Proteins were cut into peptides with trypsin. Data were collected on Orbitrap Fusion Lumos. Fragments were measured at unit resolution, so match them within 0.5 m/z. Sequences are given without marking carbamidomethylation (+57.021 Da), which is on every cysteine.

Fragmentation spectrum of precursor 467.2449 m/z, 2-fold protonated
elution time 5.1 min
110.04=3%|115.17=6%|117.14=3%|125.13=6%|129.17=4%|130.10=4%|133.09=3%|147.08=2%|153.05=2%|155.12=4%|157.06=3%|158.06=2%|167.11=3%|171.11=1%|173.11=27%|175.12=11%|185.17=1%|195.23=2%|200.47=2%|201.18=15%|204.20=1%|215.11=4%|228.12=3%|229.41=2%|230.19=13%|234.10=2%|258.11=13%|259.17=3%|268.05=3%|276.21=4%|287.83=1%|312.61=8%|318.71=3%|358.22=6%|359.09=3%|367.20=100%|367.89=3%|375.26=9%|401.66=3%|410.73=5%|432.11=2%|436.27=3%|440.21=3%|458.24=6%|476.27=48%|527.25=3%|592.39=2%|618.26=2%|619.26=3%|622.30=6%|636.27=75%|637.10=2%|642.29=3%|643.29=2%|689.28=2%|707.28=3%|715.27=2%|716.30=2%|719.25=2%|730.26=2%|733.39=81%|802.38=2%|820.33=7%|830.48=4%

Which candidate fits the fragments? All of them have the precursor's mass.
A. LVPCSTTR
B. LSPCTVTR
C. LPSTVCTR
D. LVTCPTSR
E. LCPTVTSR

B = LSPCTVTR. Matched b and y ions by option: 5 for A, 12 for B, 8 for C, 4 for D and 3 for E.

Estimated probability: 0.99
Peaks accounted for: 175.12 (y1), 276.21 (y2), 375.26 (y3), 476.27 (y4), 636.27 (y5), 318.71 (y5++), 733.39 (y6), 367.20 (y6++), 820.33 (y7), 410.73 (y7++), 201.18 (b2), 258.11 (y2-H2O), 618.26 (y5-H2O), 619.26 (y5-NH3), 440.21 (b4-H2O), 173.11 (a2), 637.10 (y5 iso1)